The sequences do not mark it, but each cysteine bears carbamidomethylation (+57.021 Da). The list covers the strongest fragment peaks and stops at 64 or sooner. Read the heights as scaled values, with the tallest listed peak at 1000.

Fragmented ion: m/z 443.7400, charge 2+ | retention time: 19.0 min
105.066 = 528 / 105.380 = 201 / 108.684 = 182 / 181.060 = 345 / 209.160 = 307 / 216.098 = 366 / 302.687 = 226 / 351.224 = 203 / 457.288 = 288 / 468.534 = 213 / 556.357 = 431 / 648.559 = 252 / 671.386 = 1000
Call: SQDVGRPK - 0.90
Monoisotopic mass: 885.4668 Da; Precursor error: -1.6 ppm; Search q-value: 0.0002; From protein: Ubiquitin-like modifier-activating enzyme 7 (UBA7, P41226); Protein positions: 485-492; Measured neutral mass: 885.465 Da
Interpreted peaks: 216.10 -> b2, 457.29 -> y4, 556.36 -> y5, 671.39 -> y6

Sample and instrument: Sample species: Homo sapiens. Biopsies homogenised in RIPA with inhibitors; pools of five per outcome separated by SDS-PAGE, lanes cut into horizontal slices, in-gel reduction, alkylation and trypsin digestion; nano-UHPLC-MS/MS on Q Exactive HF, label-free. The sample: run type: fraction series; material: kidney cortex biopsy, pooled; fraction: gel slice 07. Enzymatic digestion was performed using trypsin. Run on Q Exactive HF.